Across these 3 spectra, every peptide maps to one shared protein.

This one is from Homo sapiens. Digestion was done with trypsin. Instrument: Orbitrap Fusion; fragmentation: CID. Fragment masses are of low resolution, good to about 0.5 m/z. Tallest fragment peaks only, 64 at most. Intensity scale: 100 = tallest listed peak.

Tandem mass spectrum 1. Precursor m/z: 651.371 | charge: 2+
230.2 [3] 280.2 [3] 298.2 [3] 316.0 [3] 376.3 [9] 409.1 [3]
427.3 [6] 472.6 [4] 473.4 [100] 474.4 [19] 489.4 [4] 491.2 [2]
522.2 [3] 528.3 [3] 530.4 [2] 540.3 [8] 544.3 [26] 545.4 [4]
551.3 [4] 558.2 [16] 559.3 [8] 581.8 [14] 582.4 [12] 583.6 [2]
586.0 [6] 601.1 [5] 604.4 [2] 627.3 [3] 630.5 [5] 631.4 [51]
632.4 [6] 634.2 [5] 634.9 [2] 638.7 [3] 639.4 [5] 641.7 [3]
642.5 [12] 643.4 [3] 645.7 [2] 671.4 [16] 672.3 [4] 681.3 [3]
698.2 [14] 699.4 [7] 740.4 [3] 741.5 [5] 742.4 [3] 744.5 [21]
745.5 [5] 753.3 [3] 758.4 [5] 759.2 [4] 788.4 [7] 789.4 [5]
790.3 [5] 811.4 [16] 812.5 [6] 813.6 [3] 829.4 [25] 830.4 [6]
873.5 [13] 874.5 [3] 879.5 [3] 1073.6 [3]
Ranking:
1. MPSLEISAPK(tmt) 99%
Assigned peaks: y1 at 376.3, y2 at 473.4, y3 at 544.3, y4 at 631.4, y5 at 744.5, y6 at 873.5, y8 at 1073.6, b3 at 316.0, b5 at 558.2, b6 at 671.4, b7 at 758.4, b8 at 829.4, b3-H2O at 298.2, b5-H2O at 540.3, b7-H2O at 740.4, b8-H2O at 811.4, precursor-H2O++ at 642.5, y2 M+1 at 474.4, y3 M+1 at 545.4, y4 M+1 at 632.4, b6 M+1 at 672.3, y5 M+1 at 745.5, b8-H2O M+1 at 812.5, b8 M+1 at 830.4, y6 M+1 at 874.5

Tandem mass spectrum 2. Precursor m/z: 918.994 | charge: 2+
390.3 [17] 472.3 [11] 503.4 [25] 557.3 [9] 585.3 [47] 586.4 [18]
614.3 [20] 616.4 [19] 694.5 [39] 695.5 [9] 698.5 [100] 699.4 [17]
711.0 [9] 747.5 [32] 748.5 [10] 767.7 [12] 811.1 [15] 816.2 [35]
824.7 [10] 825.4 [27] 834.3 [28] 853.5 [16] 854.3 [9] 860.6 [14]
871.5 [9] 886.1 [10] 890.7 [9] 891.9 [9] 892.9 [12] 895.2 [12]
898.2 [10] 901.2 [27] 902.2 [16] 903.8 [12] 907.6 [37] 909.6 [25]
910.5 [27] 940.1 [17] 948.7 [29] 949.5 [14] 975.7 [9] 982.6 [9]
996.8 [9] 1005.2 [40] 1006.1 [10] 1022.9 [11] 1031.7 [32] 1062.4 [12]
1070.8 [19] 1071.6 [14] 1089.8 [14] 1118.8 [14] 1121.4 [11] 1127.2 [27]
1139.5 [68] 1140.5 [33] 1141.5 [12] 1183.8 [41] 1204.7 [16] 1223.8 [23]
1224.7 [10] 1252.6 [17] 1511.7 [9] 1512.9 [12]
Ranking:
1. (tmt)-ELLLPNWQGSGSHGL 99%
Assigned peaks: y6 at 557.3, y7 at 614.3, y11 at 1139.5, y12 at 1252.6, b2 at 472.3, b3 at 585.3, b4 at 698.5, b6 at 909.6, b8 at 1223.8, b12 at 1511.7, b14++ at 853.5, b3 M+1 at 586.4, b4 M+1 at 699.4, y11 M+1 at 1140.5, b8 M+1 at 1224.7

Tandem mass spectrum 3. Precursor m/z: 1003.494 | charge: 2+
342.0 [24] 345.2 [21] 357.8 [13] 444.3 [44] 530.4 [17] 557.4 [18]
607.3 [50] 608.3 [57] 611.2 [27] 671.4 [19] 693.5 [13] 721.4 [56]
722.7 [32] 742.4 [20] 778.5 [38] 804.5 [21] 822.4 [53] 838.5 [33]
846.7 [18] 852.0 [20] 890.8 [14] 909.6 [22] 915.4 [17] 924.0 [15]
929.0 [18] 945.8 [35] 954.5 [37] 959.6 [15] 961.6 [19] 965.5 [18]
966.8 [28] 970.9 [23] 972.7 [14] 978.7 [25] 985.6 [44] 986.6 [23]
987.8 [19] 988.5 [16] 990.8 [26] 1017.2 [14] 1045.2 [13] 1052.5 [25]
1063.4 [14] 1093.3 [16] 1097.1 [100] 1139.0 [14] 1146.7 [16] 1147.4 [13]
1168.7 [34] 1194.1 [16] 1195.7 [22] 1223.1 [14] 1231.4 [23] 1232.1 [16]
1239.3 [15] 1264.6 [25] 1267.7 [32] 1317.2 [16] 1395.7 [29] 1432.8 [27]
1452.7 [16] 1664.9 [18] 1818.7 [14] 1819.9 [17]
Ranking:
1. (tmt)-VDINAPDVDVQGPDWH 99%
Assigned peaks: y5 at 611.2, y7 at 838.5, y9 at 1052.5, y11 at 1264.6, b2 at 444.3, b3 at 557.4, b4 at 671.4, b5 at 742.4, b7 at 954.5, b9 at 1168.7, b10 at 1267.7, b11 at 1395.7, b12 at 1452.7, b14 at 1664.9, b6-NH3 at 822.4

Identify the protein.
Neuroblast differentiation-associated protein AHNAK (AHNAK, Q09666).